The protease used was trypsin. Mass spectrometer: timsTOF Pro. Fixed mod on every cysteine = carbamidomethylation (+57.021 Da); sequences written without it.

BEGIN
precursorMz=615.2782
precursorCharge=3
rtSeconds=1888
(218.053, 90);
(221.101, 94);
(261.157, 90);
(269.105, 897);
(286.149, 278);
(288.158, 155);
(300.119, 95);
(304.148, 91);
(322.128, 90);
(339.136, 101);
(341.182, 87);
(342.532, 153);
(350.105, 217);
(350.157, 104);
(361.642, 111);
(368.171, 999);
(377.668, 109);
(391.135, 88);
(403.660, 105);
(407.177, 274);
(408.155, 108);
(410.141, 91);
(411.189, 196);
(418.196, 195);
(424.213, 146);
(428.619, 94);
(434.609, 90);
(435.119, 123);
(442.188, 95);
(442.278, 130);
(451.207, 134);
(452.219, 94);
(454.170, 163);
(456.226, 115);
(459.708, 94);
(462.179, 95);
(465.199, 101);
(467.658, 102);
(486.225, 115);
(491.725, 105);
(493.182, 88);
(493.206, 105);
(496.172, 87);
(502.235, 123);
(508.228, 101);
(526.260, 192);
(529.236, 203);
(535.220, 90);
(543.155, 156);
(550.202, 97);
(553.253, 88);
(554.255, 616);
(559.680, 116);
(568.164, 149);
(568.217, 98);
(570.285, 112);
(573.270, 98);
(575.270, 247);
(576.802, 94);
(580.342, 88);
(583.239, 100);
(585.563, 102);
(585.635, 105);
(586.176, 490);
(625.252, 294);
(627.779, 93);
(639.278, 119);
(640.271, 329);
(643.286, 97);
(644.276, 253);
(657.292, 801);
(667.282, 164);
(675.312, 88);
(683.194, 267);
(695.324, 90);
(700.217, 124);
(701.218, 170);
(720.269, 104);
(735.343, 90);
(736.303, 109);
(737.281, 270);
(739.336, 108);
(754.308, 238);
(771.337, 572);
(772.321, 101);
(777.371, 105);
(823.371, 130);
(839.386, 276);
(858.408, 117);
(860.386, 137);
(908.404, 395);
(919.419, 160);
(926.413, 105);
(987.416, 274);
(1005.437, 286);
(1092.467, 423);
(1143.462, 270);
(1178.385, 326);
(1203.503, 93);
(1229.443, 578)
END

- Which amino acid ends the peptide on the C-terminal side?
  Lysine, written K.

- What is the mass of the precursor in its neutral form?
  1842.813 Da, obtained as 3 × (m/z − 1.00728).

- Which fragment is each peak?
  269.105	b2+
368.171	b3+
411.189	b7-H2O++
454.170	int SNHD
456.226	y4+
459.708	y8++
526.260	a4+
554.255	b4+
639.278	y6-H2O+
640.271	y6-NH3+
657.292	y6+
754.308	y7-NH3+
771.337	y7+
839.386	b7+
908.404	b8-H2O+
926.413	b8+
987.416	y9-H2O+
1005.437	y9+
1092.467	y10+

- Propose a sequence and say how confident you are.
  MHVWPTSSFNSNHDGK, 99%

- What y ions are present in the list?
  y4, y6, y7, y8, y9 and y10.

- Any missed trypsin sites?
  Missed cleavages: none.